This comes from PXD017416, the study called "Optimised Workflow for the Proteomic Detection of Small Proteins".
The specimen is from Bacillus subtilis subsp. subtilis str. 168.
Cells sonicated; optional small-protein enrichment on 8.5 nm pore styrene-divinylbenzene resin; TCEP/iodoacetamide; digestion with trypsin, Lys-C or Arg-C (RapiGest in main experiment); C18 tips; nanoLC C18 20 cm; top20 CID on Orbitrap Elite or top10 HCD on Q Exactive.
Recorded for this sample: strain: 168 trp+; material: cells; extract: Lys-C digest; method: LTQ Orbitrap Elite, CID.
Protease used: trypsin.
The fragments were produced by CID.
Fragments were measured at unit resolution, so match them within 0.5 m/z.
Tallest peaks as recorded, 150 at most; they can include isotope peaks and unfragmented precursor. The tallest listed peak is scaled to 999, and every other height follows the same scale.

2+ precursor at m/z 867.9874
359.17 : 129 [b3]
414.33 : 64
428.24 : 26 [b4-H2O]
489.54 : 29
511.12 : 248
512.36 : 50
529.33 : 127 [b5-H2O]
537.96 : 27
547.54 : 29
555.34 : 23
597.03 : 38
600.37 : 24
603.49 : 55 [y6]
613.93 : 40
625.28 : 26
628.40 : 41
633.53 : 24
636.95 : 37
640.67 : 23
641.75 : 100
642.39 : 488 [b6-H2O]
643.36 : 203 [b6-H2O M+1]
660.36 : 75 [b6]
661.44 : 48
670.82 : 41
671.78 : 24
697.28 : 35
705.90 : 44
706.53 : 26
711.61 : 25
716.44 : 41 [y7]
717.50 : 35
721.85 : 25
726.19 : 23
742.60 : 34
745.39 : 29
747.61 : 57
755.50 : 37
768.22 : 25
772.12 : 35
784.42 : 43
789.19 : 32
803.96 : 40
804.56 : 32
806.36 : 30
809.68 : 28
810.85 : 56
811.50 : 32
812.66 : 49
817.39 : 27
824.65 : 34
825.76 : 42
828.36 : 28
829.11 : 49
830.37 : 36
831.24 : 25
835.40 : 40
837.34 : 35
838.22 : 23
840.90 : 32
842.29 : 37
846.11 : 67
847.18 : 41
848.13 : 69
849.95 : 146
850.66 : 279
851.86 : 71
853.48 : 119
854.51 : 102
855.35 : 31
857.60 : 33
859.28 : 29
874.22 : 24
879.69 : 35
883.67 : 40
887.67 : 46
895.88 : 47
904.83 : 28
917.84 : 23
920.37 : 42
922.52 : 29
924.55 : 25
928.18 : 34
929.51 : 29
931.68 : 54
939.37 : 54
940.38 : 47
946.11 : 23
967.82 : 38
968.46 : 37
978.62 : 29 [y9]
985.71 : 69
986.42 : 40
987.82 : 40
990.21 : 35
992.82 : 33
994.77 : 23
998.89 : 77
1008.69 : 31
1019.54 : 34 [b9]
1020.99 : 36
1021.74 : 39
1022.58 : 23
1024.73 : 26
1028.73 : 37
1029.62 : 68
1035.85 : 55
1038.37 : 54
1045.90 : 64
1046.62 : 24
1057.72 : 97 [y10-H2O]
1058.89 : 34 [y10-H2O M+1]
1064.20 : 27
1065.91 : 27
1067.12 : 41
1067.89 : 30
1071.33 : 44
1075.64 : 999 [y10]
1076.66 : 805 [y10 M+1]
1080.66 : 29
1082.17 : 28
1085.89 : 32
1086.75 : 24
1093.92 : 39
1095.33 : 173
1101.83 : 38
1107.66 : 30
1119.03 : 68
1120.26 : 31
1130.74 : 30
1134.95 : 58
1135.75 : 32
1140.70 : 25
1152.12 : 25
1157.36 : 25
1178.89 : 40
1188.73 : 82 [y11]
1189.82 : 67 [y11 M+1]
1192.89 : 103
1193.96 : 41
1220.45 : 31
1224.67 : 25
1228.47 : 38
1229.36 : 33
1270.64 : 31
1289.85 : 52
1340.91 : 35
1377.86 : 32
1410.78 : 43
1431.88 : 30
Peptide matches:
* (+43.01)-TLTSTLPVYLNALTGK | 40%
Neutral mass: 1733.960 Da